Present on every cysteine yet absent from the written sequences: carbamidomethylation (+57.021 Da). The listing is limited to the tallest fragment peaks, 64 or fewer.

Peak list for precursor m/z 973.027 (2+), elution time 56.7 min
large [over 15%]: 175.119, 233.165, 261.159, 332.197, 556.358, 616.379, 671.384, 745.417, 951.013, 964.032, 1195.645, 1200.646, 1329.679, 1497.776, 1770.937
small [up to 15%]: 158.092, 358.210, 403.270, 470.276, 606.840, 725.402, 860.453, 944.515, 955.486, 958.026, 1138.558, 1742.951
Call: FIAVSNTPVRDEQLSLR
How sure: 0.90
Monoisotopic mass: 1944.0429 Da
Cleavages seen: 7 of 16
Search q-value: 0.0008
Protein: Glycine--tRNA ligase beta subunit (glyS, Q1D7R9)
Residues: 299-315
Ion assignments: 175.119 (y(1) +R), 616.379 (y(5)), 745.417 (y(6) +E), 860.453 (y(7) +D), 606.840 (y(10)²⁺ +PVR), 261.159 (b(2) +FI), 332.197 (b(3) +A), 1200.646 (b(11)), 1329.679 (b(12) +E), 1770.937 (b(16)), 158.092 (y(1)-NH3), 358.210 (y(3)-NH3), 1195.645 (y(10)-NH3), 1497.776 (y(13)-NH3), 233.165 (a(2)), 1742.951 (a(16)), 964.032 (precursor-H2O²⁺)

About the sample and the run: The analysed material came from Myxococcus xanthus DK 1622. Experimental condition: strain: DK1622 derivative. Enzyme used for proteolysis: trypsin. Acquired on Q Exactive.